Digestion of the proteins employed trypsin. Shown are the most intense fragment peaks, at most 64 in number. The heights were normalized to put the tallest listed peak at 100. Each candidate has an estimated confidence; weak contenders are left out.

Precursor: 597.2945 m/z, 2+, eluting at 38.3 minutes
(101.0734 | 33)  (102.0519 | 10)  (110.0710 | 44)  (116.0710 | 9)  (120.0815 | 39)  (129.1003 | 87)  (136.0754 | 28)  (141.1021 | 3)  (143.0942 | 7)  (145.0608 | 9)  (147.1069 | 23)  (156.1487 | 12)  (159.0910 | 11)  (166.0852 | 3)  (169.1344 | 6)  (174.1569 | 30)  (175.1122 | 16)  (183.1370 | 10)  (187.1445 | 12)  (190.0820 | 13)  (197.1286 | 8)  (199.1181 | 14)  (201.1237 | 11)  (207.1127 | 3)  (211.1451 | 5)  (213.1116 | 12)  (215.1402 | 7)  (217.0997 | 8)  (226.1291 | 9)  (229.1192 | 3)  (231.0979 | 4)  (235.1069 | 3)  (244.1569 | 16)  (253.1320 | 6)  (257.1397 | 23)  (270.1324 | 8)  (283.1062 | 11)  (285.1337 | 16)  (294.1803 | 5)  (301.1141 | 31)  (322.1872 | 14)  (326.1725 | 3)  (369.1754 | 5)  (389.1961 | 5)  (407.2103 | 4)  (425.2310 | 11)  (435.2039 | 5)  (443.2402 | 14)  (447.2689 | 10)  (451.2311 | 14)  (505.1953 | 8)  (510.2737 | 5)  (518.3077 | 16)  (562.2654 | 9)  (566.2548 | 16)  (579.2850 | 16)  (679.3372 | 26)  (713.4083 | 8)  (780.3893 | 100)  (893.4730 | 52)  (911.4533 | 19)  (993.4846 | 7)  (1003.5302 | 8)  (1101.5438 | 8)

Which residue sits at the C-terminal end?
Arginine, symbol R.

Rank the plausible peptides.
DGQITLDEFR
Estimated confidence: 0.99

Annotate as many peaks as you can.
120.08 -> immonium F, 145.06 -> a2, 283.11 -> b3-H2O, 301.11 -> b3, 322.19 -> y2, 451.23 -> y3, 566.25 -> y4, 679.34 -> y5, 780.39 -> y6, 893.47 -> y7